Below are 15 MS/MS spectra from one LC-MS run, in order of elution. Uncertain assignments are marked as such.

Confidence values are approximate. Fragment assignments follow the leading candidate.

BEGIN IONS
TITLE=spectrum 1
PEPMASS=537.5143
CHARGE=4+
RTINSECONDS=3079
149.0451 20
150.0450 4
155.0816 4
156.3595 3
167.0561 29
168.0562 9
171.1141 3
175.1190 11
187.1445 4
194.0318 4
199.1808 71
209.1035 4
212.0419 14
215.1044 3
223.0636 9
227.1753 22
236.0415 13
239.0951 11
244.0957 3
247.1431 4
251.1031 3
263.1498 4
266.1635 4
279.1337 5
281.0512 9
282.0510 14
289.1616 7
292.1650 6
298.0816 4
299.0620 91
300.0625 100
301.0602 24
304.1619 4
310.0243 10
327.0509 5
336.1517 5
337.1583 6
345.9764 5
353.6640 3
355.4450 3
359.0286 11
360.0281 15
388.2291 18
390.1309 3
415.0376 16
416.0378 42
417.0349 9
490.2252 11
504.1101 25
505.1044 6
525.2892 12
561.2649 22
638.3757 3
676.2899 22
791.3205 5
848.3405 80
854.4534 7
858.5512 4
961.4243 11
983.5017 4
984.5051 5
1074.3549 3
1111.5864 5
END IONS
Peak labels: 175.1190 = y1 | 289.1616 = y2 | 388.2291 = y3 | 525.2892 = y4 | 263.1498 = y4++ | 638.3757 = y5 | 854.4534 = y7 | 983.5017 = y8 | 1111.5864 = y9 | 292.1650 = b2 | 984.5051 = y8 iso1
First choice: YKQDYEAHKESELHVNR with an M+1 precursor [90%]
Neutral mass: 2146.028 Da (M+1 peak)

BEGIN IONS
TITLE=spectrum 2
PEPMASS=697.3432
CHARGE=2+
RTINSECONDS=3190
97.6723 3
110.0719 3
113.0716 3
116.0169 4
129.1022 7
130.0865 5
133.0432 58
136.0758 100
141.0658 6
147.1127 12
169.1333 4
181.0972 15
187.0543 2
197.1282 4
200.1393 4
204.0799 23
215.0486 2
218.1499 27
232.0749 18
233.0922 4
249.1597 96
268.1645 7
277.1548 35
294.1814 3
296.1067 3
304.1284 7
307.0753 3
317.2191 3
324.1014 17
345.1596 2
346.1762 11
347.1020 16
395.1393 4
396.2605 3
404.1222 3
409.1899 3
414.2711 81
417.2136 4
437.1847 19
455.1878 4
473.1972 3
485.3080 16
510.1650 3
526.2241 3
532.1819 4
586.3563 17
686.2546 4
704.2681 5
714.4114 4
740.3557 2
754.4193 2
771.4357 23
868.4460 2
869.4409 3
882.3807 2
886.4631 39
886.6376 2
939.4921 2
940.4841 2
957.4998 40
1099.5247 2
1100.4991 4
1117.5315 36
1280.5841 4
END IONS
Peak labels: 147.1127 = y1 | 218.1499 = y2 | 317.2191 = y3 | 414.2711 = y4 | 485.3080 = y5 | 586.3563 = y6 | 714.4114 = y7 | 771.4357 = y8 | 886.4631 = y9 | 957.4998 = y10 | 1117.5315 = y11 | 1280.5841 = y12 | 277.1548 = b2 | 437.1847 = b3 | 129.1022 = y1-H2O | 130.0865 = y1-NH3 | 200.1393 = y2-H2O | 396.2605 = y4-H2O | 868.4460 = y9-H2O | 869.4409 = y9-NH3 | 939.4921 = y10-H2O | 1099.5247 = y11-H2O | 1100.4991 = y11-NH3 | 249.1597 = a2 | 409.1899 = a3 | 169.1333 = internal PV-CO | 197.1282 = internal PV | 204.0799 = internal C[Carbamidomethyl]A-CO | 232.0749 = internal C[Carbamidomethyl]A | 268.1645 = internal APV | 296.1067 = internal YC[Carbamidomethyl]-CO | 324.1014 = internal YC[Carbamidomethyl] | 347.1020 = internal C[Carbamidomethyl]AN[Deamidated] | 395.1393 = internal YC[Carbamidomethyl]A | 404.1222 = internal C[Carbamidomethyl]AN[Deamidated]G | 510.1650 = internal YC[Carbamidomethyl]AN[Deamidated] | 133.0432 = imm(C(cam)) | 136.0758 = imm(Y)
First choice: IYC[Carbamidomethyl]AN[Deamidated]GQTAPVAK [99%]
Neutral mass: 1392.672 Da

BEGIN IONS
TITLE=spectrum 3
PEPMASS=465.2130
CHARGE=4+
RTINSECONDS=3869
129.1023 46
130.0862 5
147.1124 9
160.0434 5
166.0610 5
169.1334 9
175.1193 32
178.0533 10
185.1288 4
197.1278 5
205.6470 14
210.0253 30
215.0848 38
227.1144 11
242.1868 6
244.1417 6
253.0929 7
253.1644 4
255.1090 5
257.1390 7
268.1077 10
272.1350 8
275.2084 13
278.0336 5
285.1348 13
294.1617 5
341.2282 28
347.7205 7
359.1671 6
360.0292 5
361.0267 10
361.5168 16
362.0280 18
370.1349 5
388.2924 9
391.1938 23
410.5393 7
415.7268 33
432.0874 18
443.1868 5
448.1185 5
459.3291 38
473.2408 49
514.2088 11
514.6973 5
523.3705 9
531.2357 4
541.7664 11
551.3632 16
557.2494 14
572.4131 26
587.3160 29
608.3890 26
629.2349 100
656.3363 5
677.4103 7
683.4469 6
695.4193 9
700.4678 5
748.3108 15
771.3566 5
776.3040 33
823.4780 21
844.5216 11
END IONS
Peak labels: 175.1193 = y1 | 391.1938 = y3 | 587.3160 = y5 | 294.1617 = y5++ | 415.7268 = y7++ | 473.2408 = y8++ | 541.7664 = y9++ | 361.5168 = y9+++ | 410.5393 = y10+++ | 514.2088 = b4 | 629.2349 = b5 | 776.3040 = b6 | 514.6973 = b8++ | 215.0848 = a2 | 748.3108 = a6 | 169.1334 = internal PV-CO | 197.1278 = internal PV | 244.1417 = internal SR | 253.0929 = internal HD | 257.1390 = internal FH-CO | 272.1350 = internal DR | 285.1348 = internal FH | 359.1671 = internal DSR
First choice: C[Pyro-carbamidomethyl]VDRDFHDSRPVSER [70%]; else something unlisted [30%]
Neutral mass: 1856.823 Da

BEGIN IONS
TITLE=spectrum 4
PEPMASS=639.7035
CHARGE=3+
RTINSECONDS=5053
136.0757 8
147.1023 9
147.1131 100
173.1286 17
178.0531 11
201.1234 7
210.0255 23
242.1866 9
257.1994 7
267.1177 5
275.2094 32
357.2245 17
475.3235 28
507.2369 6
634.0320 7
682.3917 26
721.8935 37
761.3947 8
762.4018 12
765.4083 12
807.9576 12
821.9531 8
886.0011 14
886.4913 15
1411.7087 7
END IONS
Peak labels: 147.1131 = y1 | 275.2094 = y2 | 475.3235 = y4 | 201.1234 = b2 | 357.2245 = b3 | 682.3917 = b6 | 721.8935 = b12++ | 765.4083 = b13++ | 821.9531 = b14++ | 886.0011 = b15++ | 257.1994 = y2-H2O | 173.1286 = a2 | 634.0320 = parent-NH3+++ | 242.1866 = internal IK
First choice: SLRPLDRQTIFN[Deamidated]SIKK [90%]
Neutral mass: 1916.089 Da

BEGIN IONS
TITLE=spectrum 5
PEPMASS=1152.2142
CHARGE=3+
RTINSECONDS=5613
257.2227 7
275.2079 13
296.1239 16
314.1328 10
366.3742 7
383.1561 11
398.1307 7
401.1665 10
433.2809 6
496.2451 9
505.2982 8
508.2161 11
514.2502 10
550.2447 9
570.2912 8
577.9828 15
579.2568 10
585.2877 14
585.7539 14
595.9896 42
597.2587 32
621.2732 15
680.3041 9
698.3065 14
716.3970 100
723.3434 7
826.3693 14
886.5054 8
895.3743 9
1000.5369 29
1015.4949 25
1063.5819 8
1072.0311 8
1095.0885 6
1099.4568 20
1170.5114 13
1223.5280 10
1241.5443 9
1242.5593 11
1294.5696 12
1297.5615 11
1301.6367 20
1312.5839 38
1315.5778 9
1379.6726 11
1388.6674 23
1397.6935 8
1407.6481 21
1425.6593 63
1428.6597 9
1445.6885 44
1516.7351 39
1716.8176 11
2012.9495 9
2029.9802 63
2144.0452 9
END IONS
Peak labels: 275.2079 = y2 | 505.2982 = y4 | 716.3970 = y6 | 886.5054 = y8 | 1000.5369 = y9 | 1301.6367 = y12 | 1388.6674 = y13 | 1445.6885 = y14 | 723.3434 = y14++ | 1516.7351 = y15 | 1716.8176 = y17 | 2029.9802 = y20 | 1015.4949 = y20++ | 1072.0311 = y21++ | 398.1307 = b5 | 597.2587 = b7 | 698.3065 = b8 | 826.3693 = b10 | 1099.4568 = b13 | 550.2447 = b13++ | 1170.5114 = b14 | 585.7539 = b14++ | 1241.5443 = b15 | 621.2732 = b15++ | 1312.5839 = b16 | 1425.6593 = b17 | 1428.6597 = y14-NH3 | 2012.9495 = y20-NH3 | 508.2161 = b6-H2O | 579.2568 = b7-H2O | 680.3041 = b8-H2O | 895.3743 = b11-H2O | 1223.5280 = b15-H2O | 1294.5696 = b16-H2O | 1407.6481 = b17-H2O | 296.1239 = internal PSE-H2O | 314.1328 = internal PSE | 401.1665 = internal PSES | 514.2502 = internal PSESL | 570.2912 = internal PNTEK | 585.2877 = internal PSESLA
First choice: AN[Ammonia-loss]GDGKATGASADAAALPSESLAGSGEDNGLPNTEKK [70%]; else something unlisted [30%]
Neutral mass: 3453.621 Da

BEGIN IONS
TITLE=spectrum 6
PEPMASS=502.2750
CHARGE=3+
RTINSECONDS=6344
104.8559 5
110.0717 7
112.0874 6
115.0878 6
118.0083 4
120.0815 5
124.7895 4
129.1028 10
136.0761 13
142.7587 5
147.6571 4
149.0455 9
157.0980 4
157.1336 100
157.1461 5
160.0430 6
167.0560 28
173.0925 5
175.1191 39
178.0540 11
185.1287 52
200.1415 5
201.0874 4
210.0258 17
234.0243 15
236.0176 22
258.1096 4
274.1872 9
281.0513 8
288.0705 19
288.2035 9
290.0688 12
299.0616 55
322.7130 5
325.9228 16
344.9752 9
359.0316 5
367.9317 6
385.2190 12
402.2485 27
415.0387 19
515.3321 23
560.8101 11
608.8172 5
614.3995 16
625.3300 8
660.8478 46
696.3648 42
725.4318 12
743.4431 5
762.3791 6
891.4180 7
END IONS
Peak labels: 175.1191 = y1 | 288.2035 = y2 | 402.2485 = y3 | 515.3321 = y4 | 614.3995 = y5 | 743.4431 = y6 | 625.3300 = y11++ | 660.8478 = y12++ | 696.3648 = y13++ | 185.1287 = b2 | 762.3791 = b8 | 891.4180 = b9 | 385.2190 = y3-NH3 | 725.4318 = y6-H2O | 157.1336 = a2 | 129.1028 = internal GV-CO | 157.0980 = internal GV | 173.0925 = internal AE-CO | 201.0874 = internal AE | 112.0874 = imm(R-NH3)
First choice: LAAEGVQAEVINLR with a sodium ion in place of a proton (+21.982 Da) (unlocalised) [90%]
Neutral mass: 1503.803 Da

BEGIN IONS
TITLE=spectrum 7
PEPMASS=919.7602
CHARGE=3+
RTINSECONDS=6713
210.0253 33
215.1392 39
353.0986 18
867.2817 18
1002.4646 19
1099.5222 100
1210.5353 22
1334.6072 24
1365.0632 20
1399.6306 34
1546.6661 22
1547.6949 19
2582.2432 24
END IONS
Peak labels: 1002.4646 = y8 | 1099.5222 = y9 | 1399.6306 = y12 | 1546.6661 = y13 | 1210.5353 = y10-NH3
First choice: VPHN[Deamidated]GKDIWYFGDQPSC[Carbamidomethyl]ALC[Carbamidomethyl]HVR [60%]; else something unlisted [40%]
Neutral mass: 2756.259 Da

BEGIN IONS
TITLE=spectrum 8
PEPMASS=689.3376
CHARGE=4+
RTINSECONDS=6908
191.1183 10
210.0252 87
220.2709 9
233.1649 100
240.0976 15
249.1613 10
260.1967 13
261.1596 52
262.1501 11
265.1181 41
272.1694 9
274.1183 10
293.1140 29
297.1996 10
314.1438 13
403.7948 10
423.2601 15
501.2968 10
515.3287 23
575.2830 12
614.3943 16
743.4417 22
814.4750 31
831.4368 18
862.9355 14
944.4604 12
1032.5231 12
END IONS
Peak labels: 260.1967 = y2 | 423.2601 = y3 | 1032.5231 = y8 | 862.9355 = y14++ | 944.4604 = y15++ | 261.1596 = b2 | 233.1649 = a2 | 314.1438 = internal QGQ
First choice: FLYEQGQYAAYHHLLC[Carbamidomethyl]HQAYLK with an M+1 precursor [90%]
Neutral mass: 2753.321 Da (M+1 peak)

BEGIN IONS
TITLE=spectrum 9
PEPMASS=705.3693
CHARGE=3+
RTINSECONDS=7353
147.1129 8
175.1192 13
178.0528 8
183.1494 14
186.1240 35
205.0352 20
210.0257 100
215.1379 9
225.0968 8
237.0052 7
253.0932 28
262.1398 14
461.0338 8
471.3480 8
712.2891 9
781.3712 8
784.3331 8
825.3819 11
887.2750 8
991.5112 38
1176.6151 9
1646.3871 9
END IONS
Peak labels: 147.1129 = y1 | 262.1398 = y2 | 781.3712 = y7 | 991.5112 = y9 | 253.0932 = b2 | 712.2891 = b7 | 825.3819 = b8 | 225.0968 = a2
First choice: DHN[Deamidated]GSVTLLGKPLSVAFDDK [50%]; else DHNGSVTLLGKPLSVAFDDK with an M+1 precursor [40%]
Deamidation and a 13C precursor both add about 1 Da.
Neutral mass: 2113.086 Da

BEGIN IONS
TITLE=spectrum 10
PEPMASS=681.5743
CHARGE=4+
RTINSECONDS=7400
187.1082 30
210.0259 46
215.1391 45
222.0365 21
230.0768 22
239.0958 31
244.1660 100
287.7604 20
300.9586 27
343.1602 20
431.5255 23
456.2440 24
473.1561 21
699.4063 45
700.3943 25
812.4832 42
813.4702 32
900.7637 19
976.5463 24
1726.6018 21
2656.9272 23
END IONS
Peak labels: 244.1660 = y2 | 699.4063 = y6 | 812.4832 = y7 | 230.0768 = internal GDG | 343.1602 = internal LND | 456.2440 = internal LNDL
First choice: GFRGDGSTDN[Deamidated]GHQVTSMYLNDLLPK [40%]; else GFRGDGSTDNGHQVTSMYLN[Deamidated]DLLPK [10%]; else something unlisted [50%]
The doubt is over which residue is modified.
Neutral mass: 2722.268 Da

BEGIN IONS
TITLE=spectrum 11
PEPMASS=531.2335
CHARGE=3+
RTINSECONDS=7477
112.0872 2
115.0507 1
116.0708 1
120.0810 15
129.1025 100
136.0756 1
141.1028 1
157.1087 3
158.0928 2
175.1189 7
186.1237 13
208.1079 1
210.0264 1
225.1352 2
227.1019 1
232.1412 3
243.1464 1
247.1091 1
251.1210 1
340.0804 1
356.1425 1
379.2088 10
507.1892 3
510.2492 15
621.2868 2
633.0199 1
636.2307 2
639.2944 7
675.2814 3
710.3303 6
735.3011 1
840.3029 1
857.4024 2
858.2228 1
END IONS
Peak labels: 175.1189 = y1 | 232.1412 = y2 | 379.2088 = y3 | 510.2492 = y4 | 639.2944 = y5 | 710.3303 = y6 | 857.4024 = y7 | 675.2814 = y11++ | 115.0507 = b2 | 243.1464 = b3 | 507.1892 = b5 | 636.2307 = b6 | 735.3011 = b7 | 157.1087 = y1-H2O | 158.0928 = y1-NH3 | 621.2868 = y5-H2O | 225.1352 = b3-H2O | 112.0872 = imm(R-NH3) | 120.0810 = imm(F)
First choice: GGKPEEVFAEMFGR and a calcium ion in place of two protons (+37.947 Da), position not fixed by the fragments [90%]
Neutral mass: 1590.679 Da

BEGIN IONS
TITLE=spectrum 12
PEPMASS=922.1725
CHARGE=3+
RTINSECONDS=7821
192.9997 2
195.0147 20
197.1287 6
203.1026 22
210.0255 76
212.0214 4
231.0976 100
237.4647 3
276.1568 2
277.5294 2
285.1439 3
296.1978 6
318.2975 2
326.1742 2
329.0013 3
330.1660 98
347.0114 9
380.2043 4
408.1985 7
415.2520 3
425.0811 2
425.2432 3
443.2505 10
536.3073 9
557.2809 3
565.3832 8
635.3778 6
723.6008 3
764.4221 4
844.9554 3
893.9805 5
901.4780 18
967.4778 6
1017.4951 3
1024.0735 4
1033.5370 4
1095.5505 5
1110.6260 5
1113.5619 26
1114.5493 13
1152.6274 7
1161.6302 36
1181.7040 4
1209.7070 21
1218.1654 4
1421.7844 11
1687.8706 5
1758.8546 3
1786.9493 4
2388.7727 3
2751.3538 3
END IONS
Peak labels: 276.1568 = y2 | 536.3073 = y4 | 635.3778 = y5 | 764.4221 = y6 | 901.4780 = y7 | 1113.5619 = y9 | 557.2809 = y9++ | 1161.6302 = y20++ | 1218.1654 = y21++ | 231.0976 = b2 | 330.1660 = b3 | 443.2505 = b4 | 1095.5505 = y9-H2O | 1152.6274 = y20-H2O++ | 425.2432 = b4-H2O | 203.1026 = a2 | 415.2520 = a4 | 197.1287 = internal PV | 296.1978 = internal PVV | 565.3832 = internal PVVIR
First choice: TEVLPVVIRPPTSYVPN[Deamidated]HEVFLEK [90%]
Neutral mass: 2763.496 Da

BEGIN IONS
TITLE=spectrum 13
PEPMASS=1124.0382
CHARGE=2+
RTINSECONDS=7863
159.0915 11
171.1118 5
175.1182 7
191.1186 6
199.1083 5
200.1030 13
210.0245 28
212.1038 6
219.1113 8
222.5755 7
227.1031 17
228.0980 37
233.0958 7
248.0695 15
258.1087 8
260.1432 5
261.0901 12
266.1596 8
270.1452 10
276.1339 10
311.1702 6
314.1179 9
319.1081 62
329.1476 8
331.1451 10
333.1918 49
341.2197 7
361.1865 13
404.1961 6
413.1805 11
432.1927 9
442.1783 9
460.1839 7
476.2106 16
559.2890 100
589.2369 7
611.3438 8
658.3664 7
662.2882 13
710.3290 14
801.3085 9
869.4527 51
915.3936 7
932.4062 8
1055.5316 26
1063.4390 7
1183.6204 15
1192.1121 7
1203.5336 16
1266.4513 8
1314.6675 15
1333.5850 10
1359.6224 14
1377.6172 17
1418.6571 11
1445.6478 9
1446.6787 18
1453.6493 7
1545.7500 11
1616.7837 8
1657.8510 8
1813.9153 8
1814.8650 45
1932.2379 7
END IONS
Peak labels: 333.1918 = y2 | 559.2890 = y4 | 658.3664 = y5 | 869.4527 = y7 | 1055.5316 = y8 | 1183.6204 = y9 | 1314.6675 = y10 | 1657.8510 = y13 | 261.0901 = b2 | 460.1839 = b4 | 589.2369 = b5 | 932.4062 = b8 | 1063.4390 = b9 | 1377.6172 = b11 | 314.1179 = b3-H2O | 442.1783 = b4-H2O | 801.3085 = b7-H2O | 1359.6224 = b11-H2O | 233.0958 = a2 | 432.1927 = a4 | 199.1083 = internal PE-CO | 200.1030 = internal AQ | 212.1038 = internal PN | 227.1031 = internal PE | 258.1087 = internal QE | 260.1432 = internal MK | 311.1702 = internal PNV | 329.1476 = internal AQE | 331.1451 = internal MAQ | 413.1805 = internal PEW | 159.0915 = imm(W)
First choice: EMAQEETLMKWPNVPEWK with an M+1 precursor [99%]
Neutral mass: 2246.062 Da (M+1 peak)

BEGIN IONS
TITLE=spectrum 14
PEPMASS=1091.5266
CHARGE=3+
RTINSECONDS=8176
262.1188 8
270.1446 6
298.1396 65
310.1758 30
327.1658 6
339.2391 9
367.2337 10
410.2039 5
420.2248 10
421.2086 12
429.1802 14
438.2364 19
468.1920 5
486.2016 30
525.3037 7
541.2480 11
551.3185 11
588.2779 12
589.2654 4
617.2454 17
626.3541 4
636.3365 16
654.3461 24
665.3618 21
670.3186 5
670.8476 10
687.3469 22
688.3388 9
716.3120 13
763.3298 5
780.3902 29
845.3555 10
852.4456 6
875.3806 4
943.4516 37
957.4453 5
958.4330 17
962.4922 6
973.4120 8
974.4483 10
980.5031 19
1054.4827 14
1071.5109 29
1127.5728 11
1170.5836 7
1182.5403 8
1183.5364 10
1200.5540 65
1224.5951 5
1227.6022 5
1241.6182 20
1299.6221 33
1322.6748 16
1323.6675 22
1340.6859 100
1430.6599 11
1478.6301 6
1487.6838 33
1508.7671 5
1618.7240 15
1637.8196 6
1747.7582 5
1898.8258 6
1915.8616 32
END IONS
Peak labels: 310.1758 = y2 | 438.2364 = y3 | 551.3185 = y4 | 665.3618 = y5 | 780.3902 = y6 | 943.4516 = y7 | 1071.5109 = y8 | 1200.5540 = y9 | 1299.6221 = y10 | 1430.6599 = y11 | 1487.6838 = y12 | 367.2337 = b4 | 525.3037 = b6 | 654.3461 = b7 | 852.4456 = b9 | 980.5031 = b10 | 1127.5728 = b11 | 1241.6182 = b12 | 1340.6859 = b13 | 1508.7671 = b15 | 1637.8196 = b16 | 420.2248 = y3-H2O | 421.2086 = y3-NH3 | 1054.4827 = y8-NH3 | 1182.5403 = y9-H2O | 1183.5364 = y9-NH3 | 636.3365 = b7-H2O | 962.4922 = b10-H2O | 1224.5951 = b12-NH3 | 1322.6748 = b13-H2O | 1323.6675 = b13-NH3 | 339.2391 = a4 | 626.3541 = a7 | 262.1188 = internal FN | 298.1396 = internal PAE | 327.1658 = internal PTQ | 588.2779 = internal PTQFN | 687.3469 = internal PTQFNV
First choice: IGPVGTEPTQFNVPAEM[Oxidation]GMVEQYDNLQYK with an M+1 precursor [90%]
Neutral mass: 3271.558 Da (M+1 peak)

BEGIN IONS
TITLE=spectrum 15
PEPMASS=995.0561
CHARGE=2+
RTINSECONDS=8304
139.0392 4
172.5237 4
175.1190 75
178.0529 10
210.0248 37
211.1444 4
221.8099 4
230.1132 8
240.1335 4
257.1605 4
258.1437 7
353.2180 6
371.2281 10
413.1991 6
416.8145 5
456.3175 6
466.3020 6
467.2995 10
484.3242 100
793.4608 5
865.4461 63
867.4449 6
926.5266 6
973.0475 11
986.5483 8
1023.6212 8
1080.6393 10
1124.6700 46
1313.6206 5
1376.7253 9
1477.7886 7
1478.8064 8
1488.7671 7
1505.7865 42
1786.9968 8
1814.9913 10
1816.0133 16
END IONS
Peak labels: 175.1190 = y1 | 484.3242 = y4 | 1023.6212 = y9 | 1124.6700 = y10 | 258.1437 = b3 | 371.2281 = b4 | 865.4461 = b8 | 1505.7865 = b14 | 1814.9913 = b17 | 257.1605 = y2-NH3 | 467.2995 = y4-NH3 | 1488.7671 = y13-NH3 | 240.1335 = b3-H2O | 353.2180 = b4-H2O | 466.3020 = b5-H2O | 1477.7886 = a14 | 1786.9968 = a17 | 986.5483 = parent-NH3++ | 211.1444 = internal PL
First choice: IGSLLLMDTPLVTEPLVR with a sodium ion in place of a proton (+21.982 Da); the site is not settled [40%]; else something unlisted [60%]
Neutral mass: 1988.098 Da

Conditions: The study covers Leishmania tarentolae and Trypanosoma cruzi cruzi. Enzyme: trypsin. Spectra were acquired on Q Exactive.